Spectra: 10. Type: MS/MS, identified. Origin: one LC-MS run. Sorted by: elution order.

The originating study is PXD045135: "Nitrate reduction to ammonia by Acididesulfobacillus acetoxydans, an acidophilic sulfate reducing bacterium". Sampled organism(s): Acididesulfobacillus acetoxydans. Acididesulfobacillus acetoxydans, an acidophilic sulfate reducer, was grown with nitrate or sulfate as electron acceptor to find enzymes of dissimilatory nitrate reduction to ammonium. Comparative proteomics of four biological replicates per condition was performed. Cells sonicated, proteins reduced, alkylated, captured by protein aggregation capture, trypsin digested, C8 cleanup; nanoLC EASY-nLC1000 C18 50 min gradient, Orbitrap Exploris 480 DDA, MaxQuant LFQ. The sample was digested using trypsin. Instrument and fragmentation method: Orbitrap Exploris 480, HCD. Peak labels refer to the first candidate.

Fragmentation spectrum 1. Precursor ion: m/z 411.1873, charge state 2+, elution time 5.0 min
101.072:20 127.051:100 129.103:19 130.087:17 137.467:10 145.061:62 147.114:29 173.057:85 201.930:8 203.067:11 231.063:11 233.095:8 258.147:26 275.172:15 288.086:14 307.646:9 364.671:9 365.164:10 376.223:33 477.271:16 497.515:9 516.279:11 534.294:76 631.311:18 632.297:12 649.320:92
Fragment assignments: 147.114 is y1 +K, 275.172 is y2 +Q, 376.223 is y3 +T, 477.271 is y4 +T, 534.294 is y5 +G, 649.320 is y6 +D, 173.057 is b2 +GD, 288.086 is b3 +D, 129.103 is y1-H2O, 130.087 is y1-NH3, 258.147 is y2-NH3, 516.279 is y5-H2O, 631.311 is y6-H2O, 632.297 is y6-NH3, 145.061 is a2, 203.067 is internal-DD-CO, 231.063 is internal-DD, 101.072 is immonium Q
Assignment: GDDGTTQK, 0.99
Error: +4.6 ppm | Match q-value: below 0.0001 | Species: Acididesulfobacillus acetoxydans

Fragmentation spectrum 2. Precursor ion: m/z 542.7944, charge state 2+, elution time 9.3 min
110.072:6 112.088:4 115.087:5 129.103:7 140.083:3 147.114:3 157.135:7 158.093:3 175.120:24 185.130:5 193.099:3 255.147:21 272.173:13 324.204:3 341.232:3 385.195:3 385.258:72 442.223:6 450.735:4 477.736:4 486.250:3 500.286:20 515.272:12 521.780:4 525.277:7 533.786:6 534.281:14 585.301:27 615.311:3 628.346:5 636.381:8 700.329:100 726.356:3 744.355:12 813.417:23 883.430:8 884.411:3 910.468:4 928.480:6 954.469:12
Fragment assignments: 175.120 is y1 +R, 272.173 is y2 +P, 385.258 is y3 +L, 500.286 is y4 +D, 615.311 is y5 +D, 744.355 is y6 +E, 450.735 is y7++ +R, 486.250 is y8++ +A, 185.130 is b2 +LA, 341.232 is b3 +R, 585.301 is b5 +ED, 700.329 is b6 +D, 813.417 is b7 +L, 910.468 is b8 +P, 158.093 is y1-NH3, 255.147 is y2-NH3, 883.430 is y7-NH3, 442.223 is y7-NH3++, 954.469 is y8-NH3, 477.736 is y8-NH3++, 324.204 is b3-NH3, 157.135 is a2, 533.786 is precursor-H2O++, 534.281 is precursor-NH3++, 112.088 is immonium R-NH3
Assignment: LAREDDLPR, 0.99
Error: +6.4 ppm | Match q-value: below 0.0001 | Species: Acididesulfobacillus acetoxydans

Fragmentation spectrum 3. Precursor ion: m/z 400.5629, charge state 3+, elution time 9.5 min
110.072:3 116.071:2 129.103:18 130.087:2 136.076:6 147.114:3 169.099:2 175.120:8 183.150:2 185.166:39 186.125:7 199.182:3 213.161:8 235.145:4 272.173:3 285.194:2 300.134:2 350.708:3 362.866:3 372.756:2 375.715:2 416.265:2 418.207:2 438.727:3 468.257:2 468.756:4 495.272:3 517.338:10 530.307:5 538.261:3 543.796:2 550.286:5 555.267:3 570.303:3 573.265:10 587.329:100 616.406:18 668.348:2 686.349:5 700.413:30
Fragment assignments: 175.120 is y1 +R, 418.207 is y4 +GGE, 555.267 is y5 +H, 668.348 is y6 +L, 438.727 is y8++ +AH, 495.272 is y9++ +L, 543.796 is y10++ +P, 362.866 is y10+++, 183.150 is a2, 110.072 is immonium H
Assignment: IPLAHLHGGER, 0.90
Error: +8.1 ppm | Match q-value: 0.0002 | Species: Acididesulfobacillus acetoxydans
Likely interfering peptide: VLGNQIR/2 at m/z 400.25, with 213.161 is b2, 416.265 is y3, 530.307 is y4, 587.329 is y5, 700.413 is y6

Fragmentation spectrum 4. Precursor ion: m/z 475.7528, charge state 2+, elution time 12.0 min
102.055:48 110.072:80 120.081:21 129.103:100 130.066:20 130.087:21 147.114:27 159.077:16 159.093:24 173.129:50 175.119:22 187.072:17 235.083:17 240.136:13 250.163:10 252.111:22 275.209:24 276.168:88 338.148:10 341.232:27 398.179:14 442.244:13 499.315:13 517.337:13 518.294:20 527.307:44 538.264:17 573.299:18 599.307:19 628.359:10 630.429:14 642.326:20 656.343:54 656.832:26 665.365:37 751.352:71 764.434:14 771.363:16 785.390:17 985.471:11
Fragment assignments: 147.114 is y1 +K, 518.294 is y5, 665.365 is y6 +F, 764.434 is y7 +V, 187.072 is b2 +GE, 129.103 is y1-H2O, 130.087 is y1-NH3, 159.077 is a2, 102.055 is immonium E, 120.081 is immonium F
Assignment: GEVFSGQVK, 0.99
Error: +4.4 ppm | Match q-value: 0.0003 | Species: Acididesulfobacillus acetoxydans
Likely interfering peptide: RIAWEEAEHASK/3 at m/z 476.24, with 341.232 is b3, 442.244 is y4, 642.326 is y6, 771.363 is y7

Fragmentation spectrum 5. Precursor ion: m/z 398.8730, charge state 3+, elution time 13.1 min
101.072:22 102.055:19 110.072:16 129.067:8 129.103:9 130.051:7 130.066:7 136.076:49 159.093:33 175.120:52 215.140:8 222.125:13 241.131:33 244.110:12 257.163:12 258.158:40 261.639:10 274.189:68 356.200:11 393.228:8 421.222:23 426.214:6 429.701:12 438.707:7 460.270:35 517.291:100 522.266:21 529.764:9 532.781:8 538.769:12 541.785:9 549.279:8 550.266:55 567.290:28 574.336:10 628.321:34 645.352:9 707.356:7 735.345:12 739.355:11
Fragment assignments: 175.120 is y1 +R, 274.189 is y2 +V, 460.270 is y3 +W, 517.291 is y4 +G, 645.352 is y5 +Q, 258.158 is b2 +TR, 421.222 is b3 +Y, 550.266 is b4 +E, 735.345 is b6 +QG, 257.163 is y2-NH3, 222.125 is y3-NH3++, 628.321 is y5-NH3, 538.769 is y8-NH3++, 241.131 is b2-NH3, 393.228 is a3, 707.356 is a6, 244.110 is internal-GW, 101.072 is immonium Q, 102.055 is immonium E, 136.076 is immonium Y, 159.093 is immonium W
Assignment: TRYEQGWVR, 0.99
Error: +2.5 ppm | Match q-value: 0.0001 | Species: Acididesulfobacillus acetoxydans

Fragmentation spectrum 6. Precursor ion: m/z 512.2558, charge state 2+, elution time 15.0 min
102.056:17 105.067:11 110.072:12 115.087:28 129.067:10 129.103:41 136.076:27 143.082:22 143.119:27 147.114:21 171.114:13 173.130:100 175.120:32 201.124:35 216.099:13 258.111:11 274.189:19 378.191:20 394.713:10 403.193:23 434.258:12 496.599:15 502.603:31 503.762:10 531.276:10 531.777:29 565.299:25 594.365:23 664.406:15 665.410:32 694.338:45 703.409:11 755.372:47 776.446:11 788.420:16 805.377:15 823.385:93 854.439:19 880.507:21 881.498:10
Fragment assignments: 175.120 is y1 +R, 434.258 is y3 +MK, 565.299 is y4 +M, 694.338 is y5 +E, 823.385 is y6 +E, 201.124 is b2 +SL, 805.377 is y6-H2O, 403.193 is y6-H2O++, 173.130 is a2, 102.056 is immonium E
Assignment: SLEEMMKR, 0.99
Error: +8.0 ppm | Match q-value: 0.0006 | Species: Acididesulfobacillus acetoxydans

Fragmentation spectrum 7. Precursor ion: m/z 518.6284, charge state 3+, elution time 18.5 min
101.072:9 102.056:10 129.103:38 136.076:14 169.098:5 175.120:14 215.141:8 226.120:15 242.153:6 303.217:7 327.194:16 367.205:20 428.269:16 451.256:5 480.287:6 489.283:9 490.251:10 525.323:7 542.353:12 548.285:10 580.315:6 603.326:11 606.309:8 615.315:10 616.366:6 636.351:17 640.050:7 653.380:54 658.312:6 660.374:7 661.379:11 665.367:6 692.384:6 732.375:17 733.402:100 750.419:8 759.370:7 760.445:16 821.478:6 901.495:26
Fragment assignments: 175.120 is y1 +R, 303.217 is y2 +K, 489.283 is y4 +GE, 636.351 is y5 +F, 733.402 is y6 +P, 367.205 is y6++, 901.495 is y8 +PA, 451.256 is y8++, 428.269 is b3 +KWL, 525.323 is b4 +P, 653.380 is b5 +Q, 327.194 is b5++, 821.478 is b7 +PA, 169.098 is internal-PA, 226.120 is internal-PQ, 101.072 is immonium Q, 102.056 is immonium E
Assignment: KWLPQPAPFGEKR, 0.99
Error: +7.7 ppm | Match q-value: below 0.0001 | Species: Acididesulfobacillus acetoxydans

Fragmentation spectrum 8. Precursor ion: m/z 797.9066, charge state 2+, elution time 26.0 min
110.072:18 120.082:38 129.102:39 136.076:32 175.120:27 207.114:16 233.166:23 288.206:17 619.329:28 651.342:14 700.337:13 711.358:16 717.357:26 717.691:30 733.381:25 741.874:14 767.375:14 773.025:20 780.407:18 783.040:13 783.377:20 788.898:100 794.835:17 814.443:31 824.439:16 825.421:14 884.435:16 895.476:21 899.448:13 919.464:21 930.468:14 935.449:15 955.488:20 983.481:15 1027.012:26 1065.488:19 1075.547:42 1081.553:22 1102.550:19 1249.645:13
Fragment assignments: 175.120 is y1 +R, 711.358 is y6, 824.439 is y7 +L, 895.476 is y8 +A, 1081.553 is y10 +GE, 619.329 is y11++ +R, 733.381 is y13++ +VE, 700.337 is b6, 884.435 is b8 +AL, 955.488 is b9 +A, 1102.550 is b10 +F, 1249.645 is b11 +F, 788.898 is precursor-H2O++, 120.082 is immonium F
Assignment: EVERGEALAFFNGR, 0.99
Error: +5.4 ppm | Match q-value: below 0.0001 | Species: Acididesulfobacillus acetoxydans

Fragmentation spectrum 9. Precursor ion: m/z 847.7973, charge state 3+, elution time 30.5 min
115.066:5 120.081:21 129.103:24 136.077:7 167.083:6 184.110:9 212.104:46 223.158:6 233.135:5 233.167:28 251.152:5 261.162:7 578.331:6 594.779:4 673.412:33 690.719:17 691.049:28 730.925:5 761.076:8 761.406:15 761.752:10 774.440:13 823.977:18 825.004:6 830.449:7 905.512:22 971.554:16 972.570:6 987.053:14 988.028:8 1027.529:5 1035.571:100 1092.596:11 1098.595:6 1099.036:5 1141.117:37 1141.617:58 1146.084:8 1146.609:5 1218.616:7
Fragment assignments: 673.412 is y12++, 730.925 is y13++ +D, 774.440 is y14++ +S, 823.977 is y15++ +V, 905.512 is y16++ +Y, 987.053 is y17++ +Y, 1035.571 is y18++ +P, 1092.596 is y19++ +N, 1141.117 is y20++ +P, 761.076 is y20+++, 261.162 is b2 +FL, 233.167 is a2, 184.110 is internal-PN-CO, 212.104 is internal-PN, 120.081 is immonium F, 136.077 is immonium Y, 761.406 is y20+++ iso1, 1141.617 is y20++ iso1
Assignment: FLPNPYYVSDLRPLTGSHPLVR, 0.90
Error: +6.3 ppm | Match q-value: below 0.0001 | Species: Acididesulfobacillus acetoxydans

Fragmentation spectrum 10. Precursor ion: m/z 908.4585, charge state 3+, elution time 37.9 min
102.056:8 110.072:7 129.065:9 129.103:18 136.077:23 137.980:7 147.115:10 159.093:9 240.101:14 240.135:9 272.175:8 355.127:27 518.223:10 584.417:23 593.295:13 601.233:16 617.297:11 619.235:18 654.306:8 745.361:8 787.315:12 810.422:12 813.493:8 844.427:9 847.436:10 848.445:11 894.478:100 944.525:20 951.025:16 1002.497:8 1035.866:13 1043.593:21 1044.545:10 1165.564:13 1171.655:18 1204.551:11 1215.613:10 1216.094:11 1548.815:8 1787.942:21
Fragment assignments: 147.115 is y1 +K, 584.417 is y5, 813.493 is y7 +ND, 944.525 is y8 +M, 1043.593 is y9 +V, 1171.655 is y10 +Q, 1548.815 is y13 +DYV, 810.422 is y14++ +A, 1787.942 is y16 +PA, 894.478 is y16++, 951.025 is y17++ +I, 129.103 is y1-H2O, 240.101 is b2-H2O, 355.127 is b3-H2O, 619.235 is b5-H2O, 102.056 is a1, 240.135 is internal-PAA, 518.223 is internal-PAADY, 617.297 is internal-PAADYV, 136.077 is immonium Y, 159.093 is immonium W
Assignment: EQDYTWIPAADYVQVMNDPVLKK, 0.90
Error: +8.2 ppm | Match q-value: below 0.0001 | Species: Acididesulfobacillus acetoxydans